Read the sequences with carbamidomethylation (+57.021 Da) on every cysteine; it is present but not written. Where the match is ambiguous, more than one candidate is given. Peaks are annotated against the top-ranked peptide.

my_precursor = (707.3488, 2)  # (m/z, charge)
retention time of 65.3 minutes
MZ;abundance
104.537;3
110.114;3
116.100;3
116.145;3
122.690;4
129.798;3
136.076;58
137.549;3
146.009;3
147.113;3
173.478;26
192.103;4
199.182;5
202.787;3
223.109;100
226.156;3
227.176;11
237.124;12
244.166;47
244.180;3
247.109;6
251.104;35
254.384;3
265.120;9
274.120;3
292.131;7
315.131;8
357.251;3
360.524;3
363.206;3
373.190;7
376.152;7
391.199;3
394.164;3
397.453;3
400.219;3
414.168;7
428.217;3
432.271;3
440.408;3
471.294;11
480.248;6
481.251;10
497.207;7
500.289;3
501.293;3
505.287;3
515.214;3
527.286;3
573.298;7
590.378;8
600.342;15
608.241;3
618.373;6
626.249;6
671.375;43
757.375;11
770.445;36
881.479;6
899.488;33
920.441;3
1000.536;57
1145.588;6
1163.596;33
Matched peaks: 147.113 is y1, 244.166 is y2, 357.251 is y3, 471.294 is y4, 600.342 is y5, 671.375 is y6, 770.445 is y7, 899.488 is y8, 1000.536 is y9, 1163.596 is y10, 251.104 is b2, 414.168 is b3, 515.214 is b4, 226.156 is y2-H2O, 881.479 is y8-H2O, 1145.588 is y10-H2O, 573.298 is y10-H2O++, 497.207 is b4-H2O, 626.249 is b5-H2O, 223.109 is a2, 237.124 is int(YT-CO), 247.109 is int(YT-H2O), 265.120 is int(YT), 315.131 is int(AEN), 376.152 is int(YTE-H2O), 394.164 is int(YTE), 428.217 is int(AENL), 136.076 is imm Y
Matches:
  SYYTEVAENLPK 0.99
PTMs: none
Elemental formula: C64H96N14O22
Calculated mass: 1412.6824 Da
Mass error: +0.5 ppm
Explained intensity: 77%
Bonds covered: 10 of 11
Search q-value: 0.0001
From protein: Hydroxylamine reductase (hcp, P31101)
Measured neutral mass: 1412.683 Da
Order not shown by the fragments: S1-Y2

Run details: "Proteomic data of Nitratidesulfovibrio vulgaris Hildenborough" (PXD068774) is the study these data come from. The sample originates from Nitratidesulfovibrio vulgaris str. Hildenborough. Recorded for this sample: strain: Hildenborough DSM 644; material: whole cell pellet; treatment: no sulfamethoxazole; dose: 0 µM; medium: hydrogen, acetate, sulfate; time: day 31, late stationary phase; extract: tryptic digest of crude extract. Protease: trypsin. MS2 spectra: HCD, acquired on Orbitrap Fusion.